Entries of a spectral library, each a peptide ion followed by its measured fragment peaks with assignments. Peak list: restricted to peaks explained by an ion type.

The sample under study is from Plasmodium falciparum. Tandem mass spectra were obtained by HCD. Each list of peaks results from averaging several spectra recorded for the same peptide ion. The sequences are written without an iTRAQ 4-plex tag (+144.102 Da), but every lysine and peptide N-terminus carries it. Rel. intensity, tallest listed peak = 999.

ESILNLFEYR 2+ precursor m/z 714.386
(136.076,431) (Y immonium)
(145.109,442) (cleaved tag)
(158.092,167) (y1-NH3)
(175.118,215) (y1)
(246.156,206) (a1)
(274.151,249) (b1)
(321.154,195) (y2-NH3)
(338.182,999) (y2)
(343.174,169) (b2-H2O)
(361.183,501) (b2)
(446.274,387) (a3)
(456.258,274) (b3-H2O)
(474.267,389) (b3)
(587.353,415) (b4)
(614.292,306) (y4)
(701.392,589) (b5)
(727.379,239) (y5)
(814.477,274) (b6)
(841.423,486) (y6)
(954.504,471) (y7)
(1154.618,222) (y9)
Estimated confidence: 99%

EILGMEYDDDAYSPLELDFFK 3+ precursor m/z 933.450
(136.076,999) (Y immonium)
(145.108,78) (cleaved tag)
(183.149,271) (int(PL-CO))
(185.092,60) (int(SP))
(211.144,214) (int(PL))
(243.134,66) (int(LE))
(251.103,73) (int(YS))
(274.152,151) (b1)
(279.098,83) (int(YD))
(291.215,382) (y1)
(298.177,86) (int(SPL))
(340.187,268) (int(PLE))
(346.089,100) (int(DDD))
(394.125,68) (int(YDD))
(427.218,90) (int(SPLE))
(438.283,432) (y2)
(472.327,57) (a3)
(500.321,385) (b3)
(509.151,146) (int(YDDD))
(557.342,471) (b4)
(568.295,71) (int(PLELD))
(576.825,143) (y8 2+)
(585.352,491) (y3)
(660.389,90) (a5)
(688.383,354) (b5)
(700.380,346) (y4)
(813.464,311) (y5)
(817.425,659) (b6)
(924.496,66) (y6-H2O)
(942.507,255) (y6)
(980.492,153) (b7)
(1055.589,93) (y7)
(1095.513,96) (b8)
(1152.643,477) (y8)
(1239.676,176) (y9)
(1325.571,177) (b10)
(1396.608,175) (b11)
Estimated confidence: 99%

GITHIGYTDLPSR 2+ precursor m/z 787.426
(110.071,185) (H immonium)
(145.108,152) (cleaved tag)
(175.119,250) (y1)
(202.130,233) (b1)
(287.220,189) (a2)
(315.215,249) (b2)
(342.178,207) (y3-NH3)
(359.204,237) (y3)
(398.253,286) (b3-H2O)
(416.263,290) (b3)
(472.288,999) (y4)
(525.328,307) (a4)
(535.312,177) (b4-H2O)
(553.322,574) (b4)
(666.408,229) (b5)
(778.424,139) (prec-H2O 2+)
(851.425,129) (y7)
(908.448,970) (y8)
(1021.533,480) (y9)
(1102.567,208) (b9)
(1158.592,361) (y10)
(1259.639,147) (y11)
Estimated confidence: 99%

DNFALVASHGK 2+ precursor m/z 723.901
(145.108,165) (cleaved tag)
(260.135,93) (b1)
(291.215,703) (y1)
(348.236,681) (y2)
(374.178,104) (b2)
(485.294,425) (y3)
(493.252,628) (a3)
(521.247,513) (b3)
(564.292,97) (a4)
(572.326,490) (y4)
(592.284,999) (b4)
(643.365,849) (y5)
(677.371,77) (a5)
(705.369,578) (b5)
(715.391,258) (prec-NH3 2+)
(742.436,393) (y6)
(804.436,133) (b6)
(855.510,244) (y7)
(926.555,296) (y8)
Estimated confidence: 99%